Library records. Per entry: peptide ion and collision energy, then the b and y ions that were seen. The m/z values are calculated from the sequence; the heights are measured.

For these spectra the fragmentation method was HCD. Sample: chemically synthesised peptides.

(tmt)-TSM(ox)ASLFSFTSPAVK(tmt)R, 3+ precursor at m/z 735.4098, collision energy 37
175.119, 55.6 y1; 331.218, 33.3 b1; 400.271, 55.6 y5²⁺; 418.250, 22.2 b2; 443.787, 33.3 y6²⁺; 494.311, 22.2 y7²⁺; 565.285, 11.1 b3; 567.845, 33.3 y8²⁺; 611.361, 33.3 y9²⁺; 636.322, 22.2 b4;
684.896, 33.3 y10²⁺; 723.354, 33.3 b5; 741.438, 33.3 y11²⁺; 784.954, 22.2 y12²⁺; 799.535, 100.0 y5; 820.472, 44.4 y13²⁺; 836.439, 44.4 b6; 886.567, 55.6 y6; 987.615, 66.7 y7; 1070.539, 11.1 b8;
1134.683, 33.3 y8; 1221.715, 55.6 y9; 1368.784, 33.3 y10

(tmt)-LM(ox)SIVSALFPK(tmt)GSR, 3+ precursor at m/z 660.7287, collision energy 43
175.119, 65.0 y1; 262.151, 6.0 y2; 319.172, 20.0 y3; 343.254, 92.0 b1; 387.245, 49.0 y5²⁺; 460.779, 28.0 y6²⁺; 490.290, 15.0 b2; 517.321, 20.0 y7²⁺; 552.840, 24.0 y8²⁺; 577.322, 29.0 b3;
596.356, 31.0 y9²⁺; 645.890, 23.0 y10²⁺; 676.430, 4.0 y4; 690.406, 28.0 b4; 702.432, 37.0 y11²⁺; 745.948, 25.0 y12²⁺; 773.483, 100.0 y5; 789.474, 12.0 b5; 876.506, 14.0 b6; 903.534, 22.0 b13²⁺;
920.552, 41.0 y6; 947.543, 14.0 b7; 1033.636, 24.0 y7; 1060.627, 4.0 b8; 1104.673, 23.0 y8; 1191.705, 47.0 y9; 1290.773, 22.0 y10; 1403.857, 4.0 y11; 1490.889, 4.0 y12

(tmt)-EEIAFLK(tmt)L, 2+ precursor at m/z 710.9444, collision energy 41
359.213, 39.0 b1; 488.255, 100.0 b2; 489.360, 41.0 y2; 601.339, 55.0 b3; 602.444, 29.0 y3; 672.377, 88.0 b4; 749.512, 26.0 y4; 819.445, 67.0 b5; 932.529, 33.0 b6; 933.633, 7.0 y6;
1062.676, 9.0 y7

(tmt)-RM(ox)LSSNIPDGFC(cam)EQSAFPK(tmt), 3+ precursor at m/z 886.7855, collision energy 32
237.168, 4.0 y2²⁺; 310.702, 1.0 y3²⁺; 376.276, 13.0 y1; 386.271, 2.0 b1; 453.766, 2.0 y6²⁺; 467.753, 15.0 b6²⁺; 473.328, 100.0 y2; 524.295, 13.0 b7²⁺; 572.821, 2.0 b8²⁺; 620.397, 27.0 y3;
630.334, 32.0 b9²⁺; 658.845, 5.0 b10²⁺; 691.434, 20.0 y4; 732.379, 4.0 b11²⁺; 733.423, 1.0 b4; 778.466, 26.0 y5; 806.387, 14.0 y12²⁺; 812.395, 4.0 b12²⁺; 862.929, 2.0 y13²⁺; 876.916, 10.0 b13²⁺;
906.525, 8.0 y6; 934.498, 6.0 b6; 940.945, 10.0 b14²⁺; 1019.980, 4.0 b16²⁺; 1035.567, 6.0 y7; 1047.582, 11.0 b7; 1093.514, 2.0 b17²⁺; 1195.598, 7.0 y8; 1259.661, 3.0 b9; 1399.688, 5.0 y10;
1611.767, 2.0 y12

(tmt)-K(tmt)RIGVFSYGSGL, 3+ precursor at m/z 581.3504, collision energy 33
132.102, 38.0 y1; 189.123, 62.0 y2; 276.155, 13.0 y3; 333.177, 4.0 y4; 372.268, 1.0 b2²⁺; 496.240, 2.0 y5; 506.855, 5.0 b5²⁺; 580.389, 11.0 b6²⁺; 623.905, 41.0 b7²⁺; 705.437, 45.0 b8²⁺;
733.948, 100.0 b9²⁺; 777.464, 88.0 b10²⁺; 805.975, 90.0 b11²⁺

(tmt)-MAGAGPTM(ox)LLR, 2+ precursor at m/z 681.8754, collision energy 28
175.119, 87.0 y1; 288.203, 8.0 y2; 361.211, 100.0 b1; 401.287, 6.0 y3; 432.248, 63.0 b2; 489.269, 23.0 b3; 560.306, 47.0 b4; 617.328, 32.0 b5; 746.423, 6.0 y6; 803.444, 18.0 y7;
815.428, 14.0 b7; 874.482, 7.0 y8; 931.503, 23.0 y9; 962.464, 14.0 b8; 1002.540, 42.0 y10; 1075.548, 13.0 b9; 1188.632, 25.0 b10

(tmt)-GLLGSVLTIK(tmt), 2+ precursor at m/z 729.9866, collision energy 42
287.192, 84.0 b1; 376.276, 100.0 y1; 400.276, 100.0 b2; 489.360, 32.0 y2; 513.360, 37.0 b3; 570.381, 27.0 b4; 590.407, 36.0 y3; 657.413, 53.0 b5; 703.492, 23.0 y4; 756.482, 37.0 b6;
802.560, 7.0 y5; 869.566, 25.0 b7; 889.592, 5.0 y6; 946.613, 13.0 y7; 970.613, 17.0 b8; 1059.698, 6.0 y8; 1083.698, 3.0 b9; 1172.782, 1.0 y9

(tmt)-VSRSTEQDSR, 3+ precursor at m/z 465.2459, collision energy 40
175.119, 22.0 y1; 262.151, 100.0 y2; 286.690, 8.0 b3²⁺; 329.239, 7.0 b1; 330.206, 1.0 b4²⁺; 377.178, 5.0 y3; 380.729, 1.0 b5²⁺; 416.271, 4.0 b2; 445.251, 12.0 b6²⁺; 505.237, 10.0 y4;
509.280, 9.0 b7²⁺; 533.250, 1.0 y9²⁺; 566.793, 72.0 b8²⁺; 610.309, 6.0 b9²⁺; 634.279, 6.0 y5; 735.327, 4.0 y6; 822.359, 5.0 y7; 978.460, 3.0 y8

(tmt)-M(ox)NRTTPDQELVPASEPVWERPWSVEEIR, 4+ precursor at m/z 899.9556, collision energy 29
175.119, 7.0 y1; 531.266, 16.0 b7²⁺; 586.315, 22.0 y9²⁺; 650.836, 2.0 y10²⁺; 659.817, 10.0 b9²⁺; 689.681, 4.0 y17³⁺; 716.359, 18.0 b10²⁺; 743.875, 4.0 y11²⁺; 765.893, 30.0 b11²⁺; 841.936, 24.0 y13²⁺;
849.938, 2.0 b13²⁺; 884.442, 100.0 y22³⁺; 893.454, 2.0 b14²⁺; 906.457, 2.0 y14²⁺; 949.973, 5.0 y15²⁺; 950.475, 4.0 y24³⁺; 957.975, 11.0 b15²⁺; 985.492, 4.0 y16²⁺; 1015.521, 3.0 y8; 1034.018, 58.0 y17²⁺;
1056.036, 4.0 b17²⁺; 1061.525, 2.0 b7; 1083.553, 6.0 y18²⁺; 1140.095, 3.0 y19²⁺; 1141.568, 2.0 b27³⁺; 1149.075, 1.0 b18²⁺; 1171.622, 9.0 y9; 1204.616, 2.0 y20²⁺; 1213.597, 3.0 b19²⁺; 1268.645, 12.0 y21²⁺;
1300.664, 2.0 y10; 1318.626, 1.0 b9; 1374.685, 2.0 y23²⁺; 1431.710, 1.0 b10; 1486.744, 1.0 y11; 1530.778, 5.0 b11

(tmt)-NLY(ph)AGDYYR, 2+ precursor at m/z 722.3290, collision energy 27
175.119, 38.0 y1; 338.182, 14.0 y2; 344.213, 28.0 b1; 457.297, 13.0 b2; 501.246, 100.0 y3; 616.273, 5.0 y4; 700.327, 13.0 b3; 744.331, 6.0 y6; 771.364, 5.0 b4; 828.385, 4.0 b5;
943.412, 51.0 b6; 987.361, 5.0 y7; 1100.445, 6.0 y8; 1106.476, 10.0 b7; 1269.539, 5.0 b8

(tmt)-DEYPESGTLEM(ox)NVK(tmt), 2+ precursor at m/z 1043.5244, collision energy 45
345.197, 95.0 b1; 376.276, 38.0 y1; 474.240, 100.0 b2; 475.344, 11.0 y2; 589.387, 9.0 y3; 637.303, 37.0 b3; 734.356, 4.0 b4; 863.398, 8.0 b5; 950.430, 4.0 b6; 1007.452, 3.0 b7;
1108.500, 4.0 b8; 1221.584, 2.0 b9